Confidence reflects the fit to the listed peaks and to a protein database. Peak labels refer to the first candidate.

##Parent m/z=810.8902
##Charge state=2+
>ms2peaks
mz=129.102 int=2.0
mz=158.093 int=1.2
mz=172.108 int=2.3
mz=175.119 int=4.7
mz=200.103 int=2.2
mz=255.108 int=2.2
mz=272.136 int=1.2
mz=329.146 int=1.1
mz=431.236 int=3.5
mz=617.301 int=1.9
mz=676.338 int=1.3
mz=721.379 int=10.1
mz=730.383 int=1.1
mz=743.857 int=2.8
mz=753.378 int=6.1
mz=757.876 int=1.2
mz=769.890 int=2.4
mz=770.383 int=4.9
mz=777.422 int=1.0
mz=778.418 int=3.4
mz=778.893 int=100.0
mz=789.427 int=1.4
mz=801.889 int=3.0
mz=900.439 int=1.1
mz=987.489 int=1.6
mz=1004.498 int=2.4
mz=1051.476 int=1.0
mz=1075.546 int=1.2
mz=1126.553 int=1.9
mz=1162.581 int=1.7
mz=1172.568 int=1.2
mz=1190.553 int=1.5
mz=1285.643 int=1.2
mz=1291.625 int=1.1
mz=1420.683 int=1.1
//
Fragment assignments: {"175.119": "y1", "431.236": "y4", "617.301": "y6", "730.383": "y7", "1051.476": "y10", "753.378": "y14++", "272.136": "b2", "1190.553": "b11", "158.093": "y1-NH3", "987.489": "y10-CH4SO", "1172.568": "y12-CH4SO", "1285.643": "y13-CH4SO", "721.379": "y14-CH4SO++", "255.108": "b2-NH3", "1126.553": "b11-CH4SO", "778.893": "prec-CH4SO++", "801.889": "prec-H2O++"}
Candidates:
1) DRLGQSSM(ox)LGEQGAR	firm
Modifications: oxidation on M8; Molecular formula: C63H109N23O25S; Monoisotopic mass: 1619.7686 Da; Mass error: -1.7 ppm; Explained intensity: 81%; Bond coverage: 7 of 14; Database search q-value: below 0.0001; Source protein: Laminin subunit beta-3 (LAMB3, Q13751); Measured neutral mass: 1619.766 Da

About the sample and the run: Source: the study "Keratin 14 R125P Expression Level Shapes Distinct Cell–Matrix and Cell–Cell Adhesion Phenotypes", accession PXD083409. Sample: Homo sapiens. The sample: material: integrin adhesion complexes from keratinocytes; time: 72 h culture; extract: DTBP-crosslinked integrin adhesion complex isolation, in-gel trypsin digestion. The proteins underwent trypsin digestion. The mass spectrometer used for acquisition was Q Exactive HF.